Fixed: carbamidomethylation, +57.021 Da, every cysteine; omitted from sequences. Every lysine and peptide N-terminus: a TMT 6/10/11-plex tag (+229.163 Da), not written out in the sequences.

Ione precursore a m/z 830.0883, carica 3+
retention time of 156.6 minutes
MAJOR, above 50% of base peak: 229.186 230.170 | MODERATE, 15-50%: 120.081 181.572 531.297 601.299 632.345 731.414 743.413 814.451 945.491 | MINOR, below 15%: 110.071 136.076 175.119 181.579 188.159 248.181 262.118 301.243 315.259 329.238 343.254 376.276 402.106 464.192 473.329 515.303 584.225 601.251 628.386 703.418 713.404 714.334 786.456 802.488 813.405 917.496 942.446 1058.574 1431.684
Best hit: LGDLDAMIFNNIEVLHCER (confident)
Calculated mass: 2487.2453 Da | Share of listed intensity explained: 51% | Bonds covered: 13 of 18 | From protein: PH domain leucine-rich repeat-containing protein phosphatase 1 (Phlpp1, Q8CHE4) | Protein's organism: Mus musculus | Order not fixed by the main ion series: G2-D3, F9-I12, C17-E18
Peak assignments:
* 110.07 = imm(H)
* 120.08 = imm(F)
* 175.12 = y1
* 230.17 = cleaved tag
* 315.26 = a1
* 343.25 = b1
* 464.19 = y3
* 515.30 = b3
* 584.23 = y4-NH3
* 601.25 = y4
* 628.39 = b4
* 714.33 = y5
* 743.41 = b5
* 786.46 = a6
* 813.41 = y6
* 814.45 = b6
* 917.50 = a7
* 942.45 = y7
* 945.49 = b7
* 1058.57 = b8

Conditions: Organism: Mus musculus. Sample conditions: strain: C57BL/6J background; material: hippocampus; time: postnatal day 20; extract: total proteome (phospho-enrichment flow-through), high-pH reversed-phase fraction; tmt mix: 5 control and 5 Ndr1/2 double knockout hippocampi; fraction: high-pH fraction 4. Digestion was done with trypsin. Acquired on Orbitrap Eclipse with HCD.